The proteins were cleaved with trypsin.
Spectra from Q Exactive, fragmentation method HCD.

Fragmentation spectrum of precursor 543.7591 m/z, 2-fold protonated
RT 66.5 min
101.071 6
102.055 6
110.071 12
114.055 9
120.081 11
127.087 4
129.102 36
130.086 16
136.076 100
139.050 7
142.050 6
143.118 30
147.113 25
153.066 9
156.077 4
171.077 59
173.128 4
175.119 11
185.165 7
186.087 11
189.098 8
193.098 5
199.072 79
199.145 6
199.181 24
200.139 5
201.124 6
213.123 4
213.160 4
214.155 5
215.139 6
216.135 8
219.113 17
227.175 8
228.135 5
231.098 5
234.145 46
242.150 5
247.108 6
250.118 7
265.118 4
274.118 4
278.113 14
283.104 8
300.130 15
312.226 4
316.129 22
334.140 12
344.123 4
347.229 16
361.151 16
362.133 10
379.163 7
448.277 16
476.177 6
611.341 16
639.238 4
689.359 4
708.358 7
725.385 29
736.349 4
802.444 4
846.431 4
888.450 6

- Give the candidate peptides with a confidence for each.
  - [+26.0157]-DGYNYTLSK (highly likely, 90%)

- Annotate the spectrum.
  114.06: a1+ | 129.10: y1-H2O+ | 130.09: y1-NH3+ | 136.08: immonium Y | 142.05: b1+ | 147.11: y1+ | 171.08: a2+ | 173.13: LS-CO internal | 199.07: b2+ | 201.12: LS internal | 215.14: TL internal | 216.14: y2-H2O+ | 234.15: y2+ | 247.11: YT-H2O internal | 250.12: YN-CO internal | 265.12: YT internal | 278.11: YN internal | 334.14: a3+ | 344.12: b3-H2O+ | 347.23: y3+ | 361.15: NYT-H2O internal | 362.13: b3+ | 379.16: NYT internal | 448.28: y4+ | 476.18: b4+ | 611.34: y5+ | 639.24: b5+ | 708.36: y6-NH3+ | 725.39: y6+ | 888.45: y7+

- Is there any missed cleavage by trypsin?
  Zero missed sites.

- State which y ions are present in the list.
  y1, y2, y3, y4, y5, y6 and y7.

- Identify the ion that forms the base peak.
  You are looking at immonium Y at m/z 136.076, which corresponds to the immonium ion of tyrosine.

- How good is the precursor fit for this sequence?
  Calculated m/z: 543.7587; error: +0.7 ppm.